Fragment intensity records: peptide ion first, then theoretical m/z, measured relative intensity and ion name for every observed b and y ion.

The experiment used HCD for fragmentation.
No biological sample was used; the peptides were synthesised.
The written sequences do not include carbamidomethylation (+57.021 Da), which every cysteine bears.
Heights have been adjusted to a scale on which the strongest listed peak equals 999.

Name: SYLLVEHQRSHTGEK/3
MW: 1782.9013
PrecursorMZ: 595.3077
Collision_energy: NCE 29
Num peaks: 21
147.113 129 y1
251.103 505 b2
276.155 21 y2
333.177 54 y3
364.187 193 b3
407.712 11 y7 2+
434.225 54 y4
471.741 43 y8 2+
477.271 32 b4
540.271 150 y9 2+
563.804 21 b9 2+
604.792 226 y10 2+
654.326 644 y11 2+
658.315 21 y6
675.849 11 b11 2+
710.868 892 y12 2+
767.410 999 y13 2+
814.417 21 y7
819.405 21 b14 2+
848.942 32 y14 2+
942.475 21 y8

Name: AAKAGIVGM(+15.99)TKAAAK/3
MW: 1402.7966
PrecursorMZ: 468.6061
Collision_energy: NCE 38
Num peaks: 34
143.081 470 b2
147.113 999 y1
218.150 509 y2
244.663 50 y5 2+
271.176 310 b3
289.187 320 y3
295.187 90 y6 2+
306.197 10 b7 2+
334.708 20 b8 2+
342.214 699 b4
360.224 719 y4
368.705 130 y7 2+
397.215 450 y8 2+
399.235 280 b5
408.226 20 b9 2+
446.750 509 y9 2+
488.319 270 y5
503.292 50 y10 2+
512.319 559 b6
522.797 60 b11 2+
531.802 140 y11 2+
558.316 40 b12 2+
567.321 170 y12 2+
589.367 360 y6
631.368 40 y13 2+
668.409 90 b8
736.402 70 y7
793.424 519 y8
815.444 10 b9
892.492 230 y9
916.492 50 b10
1005.576 10 y10
1062.598 20 y11
1133.635 20 y12

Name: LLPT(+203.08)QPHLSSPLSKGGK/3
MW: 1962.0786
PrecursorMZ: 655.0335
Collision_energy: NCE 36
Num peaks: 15
147.113 200 y1
204.134 80 y2
227.175 420 b2
261.156 549 y3
476.283 140 y5
487.287 120 y10 2+
555.817 190 y11 2+
604.343 539 y12 2+
686.420 200 y7
773.452 130 y8
860.484 490 y9
880.483 150 b15 2+
973.568 350 y10
1110.627 120 y11
1207.679 999 y12

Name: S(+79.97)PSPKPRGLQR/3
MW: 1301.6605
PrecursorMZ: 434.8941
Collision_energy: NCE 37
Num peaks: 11
175.119 230 y1
265.058 30 b2
303.178 30 y2
315.196 10 y5 2+
363.722 639 y6 2+
427.770 100 y7 2+
473.283 80 y4
476.296 999 y8 2+
519.812 110 y9 2+
568.338 40 y10 2+
726.437 30 y6